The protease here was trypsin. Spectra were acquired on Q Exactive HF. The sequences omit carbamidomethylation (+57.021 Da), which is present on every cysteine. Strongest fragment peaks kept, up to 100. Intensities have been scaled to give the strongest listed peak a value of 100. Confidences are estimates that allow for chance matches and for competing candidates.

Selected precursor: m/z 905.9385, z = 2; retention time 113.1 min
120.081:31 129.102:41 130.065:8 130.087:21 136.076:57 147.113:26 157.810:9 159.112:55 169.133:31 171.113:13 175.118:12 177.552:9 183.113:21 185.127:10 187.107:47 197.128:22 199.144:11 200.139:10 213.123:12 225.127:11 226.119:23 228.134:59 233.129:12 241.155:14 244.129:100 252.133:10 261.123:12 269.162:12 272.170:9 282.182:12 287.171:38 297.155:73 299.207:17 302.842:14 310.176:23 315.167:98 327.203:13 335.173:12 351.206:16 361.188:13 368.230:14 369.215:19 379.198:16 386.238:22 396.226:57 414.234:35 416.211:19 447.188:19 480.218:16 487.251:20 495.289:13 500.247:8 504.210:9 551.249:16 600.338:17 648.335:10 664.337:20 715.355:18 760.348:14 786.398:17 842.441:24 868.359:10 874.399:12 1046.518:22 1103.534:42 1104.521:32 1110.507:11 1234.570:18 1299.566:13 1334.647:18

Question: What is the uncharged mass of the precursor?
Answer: Subtract 1.00728 from the m/z and multiply the result by 2: 1809.862 Da.

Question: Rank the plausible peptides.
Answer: SVGAVVMGPYADLAEGM[+15.9949]K
Est. probability: 0.95
Not ruled out: nothing close

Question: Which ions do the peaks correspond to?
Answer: [(129.102, "y1-H2O+"), (130.087, "y1-NH3+"), (136.076, "imm. Y"), (147.113, "y1+"), (159.112, "a2+"), (171.113, "internal AV"), (185.127, "internal LA"), (187.107, "b2+"), (199.144, "internal VV"), (226.119, "b3-H2O+"), (228.134, "internal VGA"), (233.129, "internal PY-CO"), (244.129, "b3+"), (261.123, "internal PY"), (287.171, "a4+"), (297.155, "b4-H2O+"), (315.167, "b4+"), (327.203, "internal VGAV"), (386.238, "a5+"), (396.226, "b5-H2O+"), (414.234, "b5+"), (416.211, "y4-CH4SO+"), (447.188, "internal PYAD"), (480.218, "y4+"), (487.251, "y5-CH4SO+"), (495.289, "b6-H2O+"), (551.249, "y5+"), (600.338, "y6-CH4SO+"), (664.337, "y6+"), (786.398, "y8-CH4SO+"), (1046.518, "y10-CH4SO+"), (1103.534, "y11-CH4SO+"), (1110.507, "y10+"), (1234.570, "y12-CH4SO+")]

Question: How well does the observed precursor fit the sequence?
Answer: The mass error is -0.9 ppm, as the calculated m/z is 905.9393.

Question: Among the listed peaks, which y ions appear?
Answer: y1, y4, y5, y6 and y10.